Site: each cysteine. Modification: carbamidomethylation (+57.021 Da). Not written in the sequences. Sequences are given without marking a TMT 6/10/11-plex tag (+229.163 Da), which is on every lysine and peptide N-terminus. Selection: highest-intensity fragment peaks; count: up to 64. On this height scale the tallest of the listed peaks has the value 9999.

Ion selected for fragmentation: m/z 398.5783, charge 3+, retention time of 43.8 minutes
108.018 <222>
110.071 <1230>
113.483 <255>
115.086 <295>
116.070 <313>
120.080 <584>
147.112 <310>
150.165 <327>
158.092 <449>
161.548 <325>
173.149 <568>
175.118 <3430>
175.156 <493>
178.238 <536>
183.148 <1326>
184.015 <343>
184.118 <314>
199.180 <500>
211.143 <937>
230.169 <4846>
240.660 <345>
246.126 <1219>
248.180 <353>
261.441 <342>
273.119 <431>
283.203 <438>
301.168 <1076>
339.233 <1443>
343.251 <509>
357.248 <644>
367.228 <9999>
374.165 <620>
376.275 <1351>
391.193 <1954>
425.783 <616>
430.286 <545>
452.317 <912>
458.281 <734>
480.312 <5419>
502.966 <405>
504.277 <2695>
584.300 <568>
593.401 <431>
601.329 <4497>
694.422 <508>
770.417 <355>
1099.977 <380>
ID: HLLPLTDR
Reliability: very high, 99%
Modifications: only the fixed ones
Formula: C51[13C]4H93N14[15N]O14
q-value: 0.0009
From protein: Integrin beta (ITGB5, A0ABI7ZKX3)
Organism: Felis catus
Assigned peaks: 175.118 [y1 +R], 391.193 [y3 +TD], 504.277 [y4 +L], 601.329 [y5 +P], 301.168 [y5++], 367.228 [b1 +H], 184.118 [b1++], 480.312 [b2 +L], 240.660 [b2++], 593.401 [b3 +L], 158.092 [y1-NH3], 273.119 [y2-NH3], 374.165 [y3-NH3], 584.300 [y5-NH3], 339.233 [a1], 452.317 [a2], 183.148 [internal-LP-CO], 211.143 [internal-LP], 110.071 [imm. H], 230.169 [cleaved tag]

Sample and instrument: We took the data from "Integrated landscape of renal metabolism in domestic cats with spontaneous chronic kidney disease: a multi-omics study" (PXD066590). The biological source of the sample is Felis catus. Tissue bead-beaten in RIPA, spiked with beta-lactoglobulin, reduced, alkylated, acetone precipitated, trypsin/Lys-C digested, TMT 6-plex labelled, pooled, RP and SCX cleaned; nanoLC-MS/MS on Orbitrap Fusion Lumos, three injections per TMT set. Conditions of this sample: material: kidney cortex. Enzyme used for proteolysis: trypsin. For these measurements the instrument was Orbitrap Fusion Lumos.